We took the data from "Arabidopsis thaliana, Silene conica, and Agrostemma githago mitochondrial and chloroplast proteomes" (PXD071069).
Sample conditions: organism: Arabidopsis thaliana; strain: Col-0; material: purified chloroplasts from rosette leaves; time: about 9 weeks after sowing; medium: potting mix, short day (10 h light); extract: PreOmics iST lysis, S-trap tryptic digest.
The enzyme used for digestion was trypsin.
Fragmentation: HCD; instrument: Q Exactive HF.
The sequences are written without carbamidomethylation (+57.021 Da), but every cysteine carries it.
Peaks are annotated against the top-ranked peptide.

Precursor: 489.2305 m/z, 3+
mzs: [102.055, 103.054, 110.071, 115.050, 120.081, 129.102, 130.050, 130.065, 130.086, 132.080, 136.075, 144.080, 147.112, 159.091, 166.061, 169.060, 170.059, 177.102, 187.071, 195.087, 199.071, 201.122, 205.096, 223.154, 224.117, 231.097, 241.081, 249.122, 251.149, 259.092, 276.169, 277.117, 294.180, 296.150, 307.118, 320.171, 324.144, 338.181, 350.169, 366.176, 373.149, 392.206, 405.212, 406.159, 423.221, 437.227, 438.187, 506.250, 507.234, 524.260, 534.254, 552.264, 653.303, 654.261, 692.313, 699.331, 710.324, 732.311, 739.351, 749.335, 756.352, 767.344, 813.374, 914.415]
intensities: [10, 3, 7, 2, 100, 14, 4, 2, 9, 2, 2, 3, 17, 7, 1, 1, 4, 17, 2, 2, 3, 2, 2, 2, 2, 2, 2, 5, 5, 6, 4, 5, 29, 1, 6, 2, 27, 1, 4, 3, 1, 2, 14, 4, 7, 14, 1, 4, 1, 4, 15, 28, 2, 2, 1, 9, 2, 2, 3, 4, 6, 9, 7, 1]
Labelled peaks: 147.112 (y1 +K), 294.180 (y2 +F), 423.221 (y3 +E), 552.264 (y4 +E), 699.331 (y5 +F), 350.169 (y5++), 756.352 (y6 +G), 813.374 (y7 +G), 324.144 (b2 +WH), 437.227 (b3 +L), 524.260 (b4 +S), 653.303 (b5 +E), 710.324 (b6 +G), 767.344 (b7 +G), 914.415 (b8 +F), 129.102 (y1-H2O), 130.086 (y1-NH3), 276.169 (y2-H2O), 405.212 (y3-H2O), 534.254 (y4-H2O), 506.250 (b4-H2O), 692.313 (b6-H2O), 749.335 (b7-H2O), 296.150 (a2), 739.351 (a7), 115.050 (int(GG)), 169.060 (int(EG-H2O)), 177.102 (int(GF-CO)), 187.071 (int(EG)), 201.122 (int(LS)), 205.096 (int(GF)), 223.154 (int(HL-CO)), 231.097 (int(EE-CO)), 241.081 (int(EE-H2O)), 249.122 (int(FE-CO)), 251.149 (int(HL)), 259.092 (int(EE)), 277.117 (int(FE)), 320.171 (int(HLS-H2O)), 338.181 (int(HLS)), 406.159 (int(FEE)), 102.055 (Imm-E), 110.071 (Imm-H), 120.081 (Imm-F), 159.091 (Imm-W)
Proposed peptide: WHLSEGGFEEFK, almost certain, 99%
Explained intensity: 90%
Bond coverage: 10 of 11
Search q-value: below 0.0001
Measured neutral mass: 1464.670 Da
Residues the ladder does not order: W1-H2